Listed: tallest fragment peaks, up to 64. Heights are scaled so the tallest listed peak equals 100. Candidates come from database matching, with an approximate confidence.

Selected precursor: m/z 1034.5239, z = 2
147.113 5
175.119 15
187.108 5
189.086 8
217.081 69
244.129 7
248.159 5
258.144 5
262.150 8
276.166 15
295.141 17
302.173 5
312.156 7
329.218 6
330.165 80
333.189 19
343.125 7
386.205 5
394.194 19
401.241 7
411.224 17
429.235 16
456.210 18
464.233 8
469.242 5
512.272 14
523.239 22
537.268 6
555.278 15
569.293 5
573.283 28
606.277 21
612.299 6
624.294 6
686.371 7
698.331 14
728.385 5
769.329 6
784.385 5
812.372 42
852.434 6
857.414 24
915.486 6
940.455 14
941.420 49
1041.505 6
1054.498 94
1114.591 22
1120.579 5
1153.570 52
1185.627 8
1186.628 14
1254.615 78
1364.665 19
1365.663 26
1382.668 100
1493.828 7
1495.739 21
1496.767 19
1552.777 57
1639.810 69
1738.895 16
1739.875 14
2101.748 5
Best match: SEIVSGIQTVLENSFMASR
Estimated probability: 99%
Close rivals: -
Modified residues: none
Molecular formula: C88H146N24O31S
Cleavages seen: 16 of 18
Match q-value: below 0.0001
Protein's organism: Bdellovibrio bacteriovorus
Observed mass: 2067.033 Da
Order taken from the database: S1-E2, S14-F15
Identified fragments: 1382.668 = y12; 1054.498 = y9; 330.165 = b3; 1254.615 = y11; 217.081 = b2; 1639.810 = y15; 1552.777 = y14; 1153.570 = y10; 941.420 = y8; 812.372 = y7; 573.283 = b6; 1365.663 = y12-NH3; 1495.739 = y13; 333.189 = y3; 1364.665 = y12-H2O; 411.224 = b4-H2O; 429.235 = b4; 1738.895 = y16; 175.119 = y1; 555.278 = b6-H2O; 698.331 = y6; 189.086 = a2; 464.233 = y4; 262.150 = y2; 401.241 = a4; 312.156 = b3-H2O; 244.129 = internal VSG; 686.371 = b7; 915.486 = b9; 187.108 = internal VS; 386.205 = internal SGIQ; 258.144 = internal SGI; 302.173 = a3

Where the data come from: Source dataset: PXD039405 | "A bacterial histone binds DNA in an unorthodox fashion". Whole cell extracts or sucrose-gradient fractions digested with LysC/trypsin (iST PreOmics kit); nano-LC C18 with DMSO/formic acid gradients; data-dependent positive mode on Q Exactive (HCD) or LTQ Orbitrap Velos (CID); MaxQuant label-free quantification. The sample: organism: Bdellovibrio bacteriovorus; material: cells; extract: whole cell extract; method: Q Exactive, HCD, 120 min gradient. The proteins had been digested by trypsin. Fragmentation by HCD.